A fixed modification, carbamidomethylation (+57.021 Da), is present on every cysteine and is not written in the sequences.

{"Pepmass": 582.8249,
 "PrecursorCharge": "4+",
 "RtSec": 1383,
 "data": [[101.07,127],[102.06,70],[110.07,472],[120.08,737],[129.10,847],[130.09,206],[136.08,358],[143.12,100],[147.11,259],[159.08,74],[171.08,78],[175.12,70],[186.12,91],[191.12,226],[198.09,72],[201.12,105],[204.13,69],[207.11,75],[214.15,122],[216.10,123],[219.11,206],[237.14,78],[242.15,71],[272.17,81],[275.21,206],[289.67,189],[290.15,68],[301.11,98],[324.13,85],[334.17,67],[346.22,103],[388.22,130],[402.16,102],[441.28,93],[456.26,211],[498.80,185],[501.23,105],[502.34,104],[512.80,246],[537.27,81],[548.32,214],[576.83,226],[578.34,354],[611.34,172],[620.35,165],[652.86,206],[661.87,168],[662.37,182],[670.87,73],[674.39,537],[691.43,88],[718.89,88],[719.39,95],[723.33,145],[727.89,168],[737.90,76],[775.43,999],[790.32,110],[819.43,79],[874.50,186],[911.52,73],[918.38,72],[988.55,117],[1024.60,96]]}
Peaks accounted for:
147.11 y1
275.21 y2
502.34 y4
674.39 y6
775.43 y7
388.22 y7²⁺
874.50 y8
988.55 y9
737.90 y15²⁺
819.43 y16²⁺
441.28 b5
578.34 b6
289.67 b6²⁺
691.43 b7
346.22 b7²⁺
911.52 b9
456.26 b9²⁺
1024.60 b10
512.80 b10²⁺
548.32 b11²⁺
576.83 b12²⁺
620.35 b13²⁺
670.87 b14²⁺
727.89 b15²⁺
129.10 y1-H2O
130.09 y1-NH3
611.34 b13-H2O²⁺
661.87 b14-H2O²⁺
718.89 b15-H2O²⁺
159.08 internal-TG
198.09 internal-TN-H2O
201.12 internal-VT
216.10 internal-TN
242.15 internal-AGI
301.11 internal-GDQ
334.17 internal-LYG
402.16 internal-TGDQ
101.07 imm Q
110.07 imm H
136.08 imm Y
662.37 b14-H2O²⁺ iso1
719.39 b15-H2O²⁺ iso1
Possible sequences: {"KAGIAHLYGIAGSTNVTGDQVKK": "high"}
Modified residues: none
Elemental formula: C102H170N30O32
Precursor mass error: +4.6 ppm
Protein: Fructose-1,6-bisphosphatase 1 (FBP1, P09467)
Residues: 51-73
Organism: Homo sapiens

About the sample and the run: The sample originates from Homo sapiens. Macrophage culture supernatants separated by size-exclusion centrifugation: 100 kDa retentate (extracellular vesicles) and 10 kDa-concentrated flow-through (rest-secretome); proteins digested and analysed by LC-MS/MS on a Q Exactive. Recorded for this sample: material: macrophage secretome; strain: primary macrophages; method: LC-MS/MS, Q Exactive. The protease here was trypsin. Fragmentation: HCD.